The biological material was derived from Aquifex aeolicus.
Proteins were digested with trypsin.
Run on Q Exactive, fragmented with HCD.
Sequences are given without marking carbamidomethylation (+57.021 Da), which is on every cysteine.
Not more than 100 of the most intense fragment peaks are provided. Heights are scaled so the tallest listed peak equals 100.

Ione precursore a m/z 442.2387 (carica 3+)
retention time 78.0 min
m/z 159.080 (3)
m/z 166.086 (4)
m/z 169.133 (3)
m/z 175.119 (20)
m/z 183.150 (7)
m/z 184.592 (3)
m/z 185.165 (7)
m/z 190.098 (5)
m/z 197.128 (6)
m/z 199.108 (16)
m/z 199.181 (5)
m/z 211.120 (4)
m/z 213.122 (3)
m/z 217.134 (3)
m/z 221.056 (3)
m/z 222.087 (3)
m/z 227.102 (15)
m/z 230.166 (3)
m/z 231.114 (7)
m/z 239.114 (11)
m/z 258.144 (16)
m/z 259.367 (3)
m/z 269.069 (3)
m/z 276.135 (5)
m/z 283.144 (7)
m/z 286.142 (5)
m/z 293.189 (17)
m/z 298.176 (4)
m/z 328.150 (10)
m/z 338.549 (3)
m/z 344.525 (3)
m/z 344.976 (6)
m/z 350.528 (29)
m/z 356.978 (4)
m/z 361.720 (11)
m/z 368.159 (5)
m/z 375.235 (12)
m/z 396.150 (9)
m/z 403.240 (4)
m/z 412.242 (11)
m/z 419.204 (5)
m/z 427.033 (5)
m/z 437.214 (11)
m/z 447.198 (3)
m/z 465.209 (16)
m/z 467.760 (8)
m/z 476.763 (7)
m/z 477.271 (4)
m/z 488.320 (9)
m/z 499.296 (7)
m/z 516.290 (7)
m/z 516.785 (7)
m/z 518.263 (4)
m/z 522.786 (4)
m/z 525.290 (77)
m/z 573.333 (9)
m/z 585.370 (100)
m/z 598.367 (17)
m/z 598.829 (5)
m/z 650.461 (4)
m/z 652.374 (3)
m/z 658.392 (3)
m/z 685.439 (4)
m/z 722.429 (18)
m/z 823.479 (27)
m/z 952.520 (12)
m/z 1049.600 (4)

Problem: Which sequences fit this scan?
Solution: GAFPETHPLSLR
Confidence in the match: 99%

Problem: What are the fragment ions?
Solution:
y1+	175.119
y3+	375.235
y4+	488.320
y5+	585.370
y5++	293.189
y6+	722.429
y6++	361.720
y7+	823.479
y7++	412.242
y8+	952.520
y8++	476.763
y9++	525.290
y9+++	350.528
y10++	598.829
b3+	276.135
y7-H2O++	403.240
y8-H2O++	467.760
y9-H2O++	516.290
int PE-CO	199.108
int TH-CO	211.120
int PE	227.102
int TH	239.114
int PLS	298.176
int PET	328.150
int ETH	368.159
int PETH	465.209